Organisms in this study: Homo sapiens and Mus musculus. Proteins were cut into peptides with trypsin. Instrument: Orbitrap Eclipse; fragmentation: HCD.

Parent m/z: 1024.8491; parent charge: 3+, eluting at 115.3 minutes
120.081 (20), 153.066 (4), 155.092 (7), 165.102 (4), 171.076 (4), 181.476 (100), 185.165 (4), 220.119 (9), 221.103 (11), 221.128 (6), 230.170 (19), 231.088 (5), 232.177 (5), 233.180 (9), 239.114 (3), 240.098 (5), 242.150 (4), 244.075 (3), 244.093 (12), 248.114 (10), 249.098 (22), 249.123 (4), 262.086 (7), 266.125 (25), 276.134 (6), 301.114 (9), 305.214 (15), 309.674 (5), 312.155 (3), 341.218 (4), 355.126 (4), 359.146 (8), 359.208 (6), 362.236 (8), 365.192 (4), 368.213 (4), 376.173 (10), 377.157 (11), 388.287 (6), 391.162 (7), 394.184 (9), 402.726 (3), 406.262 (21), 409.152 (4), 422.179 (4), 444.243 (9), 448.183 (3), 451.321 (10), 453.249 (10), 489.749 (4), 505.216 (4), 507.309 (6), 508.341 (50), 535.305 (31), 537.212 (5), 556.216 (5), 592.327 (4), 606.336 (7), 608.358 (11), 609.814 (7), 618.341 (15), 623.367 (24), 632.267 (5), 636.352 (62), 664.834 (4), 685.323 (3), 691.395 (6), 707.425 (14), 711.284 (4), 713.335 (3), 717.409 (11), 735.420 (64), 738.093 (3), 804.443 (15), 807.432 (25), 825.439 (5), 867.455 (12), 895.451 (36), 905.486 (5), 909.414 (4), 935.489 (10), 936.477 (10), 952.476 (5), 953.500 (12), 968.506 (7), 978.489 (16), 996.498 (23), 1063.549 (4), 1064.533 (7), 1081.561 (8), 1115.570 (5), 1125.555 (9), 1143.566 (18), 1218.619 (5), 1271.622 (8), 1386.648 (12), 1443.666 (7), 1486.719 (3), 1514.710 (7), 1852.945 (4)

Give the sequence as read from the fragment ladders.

The 3+ precursor at m/z 1024.8491 corresponds to a neutral mass of 3071.525 Da.

y series read C-terminus first; origin at water plus a proton (19.018):
y1 451.321: +432.303 = K(+304.21)
y2 508.341: +57.020 = G
y3 623.367: +115.026 = D
y ion 825.439: +202.072 = maybe A + M, or D + S; order not shown
y ion 953.500: +128.061 = Q
y ion 1081.561: +128.061 = Q
y ion 1218.619: +137.058 = H
Last y -> MH+ (whole peptide): 1853.91 = a gap (residues unknown)

b series, N-terminal end first, starting from the mass of a proton (1.007):
b1 406.262: +405.255 = T with the terminal +304.21
b2 535.305: +129.043 = E
b3 636.352: +101.047 = T
b4 735.420: +99.068 = V
b5 895.451: +160.031 = C(+57.02)
b6 996.498: +101.047 = T
b7 1143.566: +147.068 = F
b8 1271.622: +128.056 = Q
b9 1386.648: +115.026 = D
b10 1443.666: +57.018 = G
b11 1514.710: +71.044 = A

Joining the ladders at b 1514.710 and y 1218.619: 340.21 = a gap (residues unknown)

Partial sequence: [TMTpro]-TETVC[Carbamidomethyl]TFQDGA[gap 340.21]HQQ[gap 202.072]DGK[TMTpro].

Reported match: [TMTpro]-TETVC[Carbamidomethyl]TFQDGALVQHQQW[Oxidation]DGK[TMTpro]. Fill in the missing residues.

340.21 = LVQ (calculated 340.211)
202.072 = W[Oxidation] (calculated 202.074)
The whole peptide comes to 3071.527 Da, against 3071.525 measured.

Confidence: good
Annotated peaks: {"120.081": "immonium F", "221.128": "internal TF-CO", "242.150": "internal GAL", "244.075": "internal C[Carbamidomethyl]T-H2O", "244.093": "internal QD", "249.123": "internal TF", "262.086": "internal C[Carbamidomethyl]T", "266.125": "internal QH", "276.134": "internal FQ", "301.114": "internal QDG", "305.214": "intact tag", "341.218": "internal LVQ", "365.192": "internal VQH", "391.162": "internal FQD", "394.184": "internal QHQ", "406.262": "b1", "409.152": "internal C[Carbamidomethyl]TF", "448.183": "internal FQDG", "451.321": "y1", "507.309": "a2", "508.341": "y2", "535.305": "b2", "537.212": "internal C[Carbamidomethyl]TFQ", "606.336": "y3-NH3", "608.358": "a3", "609.814": "y7^2", "618.341": "b3-H2O", "623.367": "y3", "636.352": "b3", "664.834": "y8-H2O^2", "707.425": "a4", "717.409": "b4-H2O", "735.420": "b4", "807.432": "y4-H2O", "825.439": "y4", "867.455": "a5", "895.451": "b5", "935.489": "y5-H2O", "936.477": "y5-NH3", "953.500": "y5", "968.506": "a6", "978.489": "b6-H2O", "996.498": "b6", "1063.549": "y6-H2O", "1064.533": "y6-NH3", "1081.561": "y6", "1115.570": "a7", "1125.555": "b7-H2O", "1143.566": "b7", "1218.619": "y7", "1271.622": "b8", "1386.648": "b9", "1443.666": "b10", "1486.719": "a11", "1514.710": "b11"}